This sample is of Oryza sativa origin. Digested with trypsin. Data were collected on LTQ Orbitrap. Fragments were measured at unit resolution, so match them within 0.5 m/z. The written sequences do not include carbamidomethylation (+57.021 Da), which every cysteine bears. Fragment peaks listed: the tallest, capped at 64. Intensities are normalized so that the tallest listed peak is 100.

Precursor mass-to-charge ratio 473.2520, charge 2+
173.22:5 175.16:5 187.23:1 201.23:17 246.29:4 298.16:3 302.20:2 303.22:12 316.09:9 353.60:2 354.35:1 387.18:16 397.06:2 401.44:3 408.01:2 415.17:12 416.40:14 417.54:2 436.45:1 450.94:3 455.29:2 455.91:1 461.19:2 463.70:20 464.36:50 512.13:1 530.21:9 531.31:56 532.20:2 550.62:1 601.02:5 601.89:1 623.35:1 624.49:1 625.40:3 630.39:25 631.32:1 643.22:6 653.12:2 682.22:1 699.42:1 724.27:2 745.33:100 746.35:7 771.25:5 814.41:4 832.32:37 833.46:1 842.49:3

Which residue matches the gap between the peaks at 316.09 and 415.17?
Difference 99.08, in line with valine (V) (residue mass 99.07).

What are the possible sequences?
ISDVDIQR 0.99

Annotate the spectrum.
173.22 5 a2
175.16 5 y1
187.23 1 ?
201.23 17 b2
246.29 4 ?
298.16 3 b3-H2O
302.20 2 ?
303.22 12 y2
316.09 9 b3
353.60 2 ?
354.35 1 ?
387.18 16 a4
397.06 2 ?
401.44 3 ?
408.01 2 ?
415.17 12 b4
416.40 14 y3
417.54 2 y3 isotope
436.45 1 ?
450.94 3 ?
455.29 2 ?
455.91 1 ?
461.19 2 ?
463.70 20 ?
464.36 50 precursor-H2O++
512.13 1 ?
530.21 9 b5
531.31 56 y4
532.20 2 y4 isotope
550.62 1 ?
601.02 5 ?
601.89 1 ?
623.35 1 ?
624.49 1 ?
625.40 3 b6-H2O
630.39 25 y5
631.32 1 y5 isotope
643.22 6 b6
653.12 2 ?
682.22 1 ?
699.42 1 ?
724.27 2 ?
745.33 100 y6
746.35 7 y6 isotope
771.25 5 b7
814.41 4 y7-H2O
832.32 37 y7
833.46 1 y7 isotope
842.49 3 ?